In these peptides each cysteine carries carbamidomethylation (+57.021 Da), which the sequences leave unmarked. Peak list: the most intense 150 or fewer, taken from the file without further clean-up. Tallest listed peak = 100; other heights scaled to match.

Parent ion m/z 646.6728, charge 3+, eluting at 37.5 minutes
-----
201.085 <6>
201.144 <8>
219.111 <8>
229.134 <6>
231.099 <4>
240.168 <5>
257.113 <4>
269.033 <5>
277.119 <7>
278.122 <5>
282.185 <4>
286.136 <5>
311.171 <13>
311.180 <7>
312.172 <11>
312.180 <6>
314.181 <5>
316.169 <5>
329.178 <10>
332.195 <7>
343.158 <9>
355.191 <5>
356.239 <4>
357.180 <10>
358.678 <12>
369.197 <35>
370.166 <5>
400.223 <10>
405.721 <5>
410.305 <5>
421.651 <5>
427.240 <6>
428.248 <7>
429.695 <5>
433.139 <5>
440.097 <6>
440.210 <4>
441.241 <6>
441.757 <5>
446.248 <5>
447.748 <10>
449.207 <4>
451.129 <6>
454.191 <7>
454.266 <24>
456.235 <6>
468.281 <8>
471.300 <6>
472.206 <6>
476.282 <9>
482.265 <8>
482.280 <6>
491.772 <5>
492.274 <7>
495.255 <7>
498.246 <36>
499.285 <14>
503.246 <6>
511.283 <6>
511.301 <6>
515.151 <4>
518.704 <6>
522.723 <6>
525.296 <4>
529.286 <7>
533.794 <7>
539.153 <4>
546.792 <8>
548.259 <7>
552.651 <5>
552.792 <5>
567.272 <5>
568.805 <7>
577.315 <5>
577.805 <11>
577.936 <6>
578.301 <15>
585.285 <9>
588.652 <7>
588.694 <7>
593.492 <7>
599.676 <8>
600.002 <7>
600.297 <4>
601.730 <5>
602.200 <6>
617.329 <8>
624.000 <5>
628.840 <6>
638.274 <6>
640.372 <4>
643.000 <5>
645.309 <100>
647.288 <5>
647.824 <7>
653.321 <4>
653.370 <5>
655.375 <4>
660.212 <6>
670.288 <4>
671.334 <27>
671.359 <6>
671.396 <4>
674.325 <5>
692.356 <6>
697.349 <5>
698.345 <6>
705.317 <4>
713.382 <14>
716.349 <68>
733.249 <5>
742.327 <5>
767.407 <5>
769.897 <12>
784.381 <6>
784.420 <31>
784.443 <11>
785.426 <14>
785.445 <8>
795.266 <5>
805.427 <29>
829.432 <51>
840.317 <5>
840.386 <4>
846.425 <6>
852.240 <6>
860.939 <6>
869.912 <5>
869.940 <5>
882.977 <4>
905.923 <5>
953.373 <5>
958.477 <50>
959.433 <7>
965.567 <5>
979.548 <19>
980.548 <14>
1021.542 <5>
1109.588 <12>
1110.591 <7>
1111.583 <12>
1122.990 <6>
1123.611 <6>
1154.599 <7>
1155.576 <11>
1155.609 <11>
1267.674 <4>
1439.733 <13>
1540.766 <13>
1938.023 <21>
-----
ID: AKEAVGDLPVELAFEGHR
Reliability: 0.99
Could also be: none
Modified residues: none | Molecular formula: C86H136N24O27 | Explained intensity: 42% | Bond coverage: 12 of 17 | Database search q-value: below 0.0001 | Species: Caulobacter vibrioides | Precursor neutral mass: 1936.997 Da | Stretches of unproven order: A1-K2, G6-D7, A13-F14, G16-R18
Marked peaks:
y3+	369.197
y4+	498.246
y6+	716.349
y6++	358.678
y7+	829.432
y8+	958.477
y9++	529.286
y10+	1154.599
y10++	577.805
y11+	1267.674
y13+	1439.733
y14++	769.897
y15++	805.427
y16++	869.940
b3+	329.178
b4+	400.223
b5+	499.285
b7+	671.334
b8+	784.420
b9++	441.241
b11+	1109.588
y6-H2O+	698.345
y10-H2O++	568.805
y16-H2O++	860.939
b3-H2O+	311.171
b5-NH3+	482.265
b7-H2O+	653.321
b8-NH3+	767.407
b11-NH3++	546.792
precursor+	1938.023
internal-EA	201.085
internal-AF	219.111
internal-FE	277.119
internal-LAF	332.195
internal-EAVG	357.180
internal-KEAV	428.248
b8+ isotope	785.426
b11+ isotope	1110.591

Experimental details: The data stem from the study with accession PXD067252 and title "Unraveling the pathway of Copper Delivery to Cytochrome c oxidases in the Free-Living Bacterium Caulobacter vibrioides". The sample under study is from Caulobacter vibrioides NA1000. Sample details: strain: NA1000; material: whole cells. Enzyme: trypsin. What were the spectra measured on? timsTOF Pro.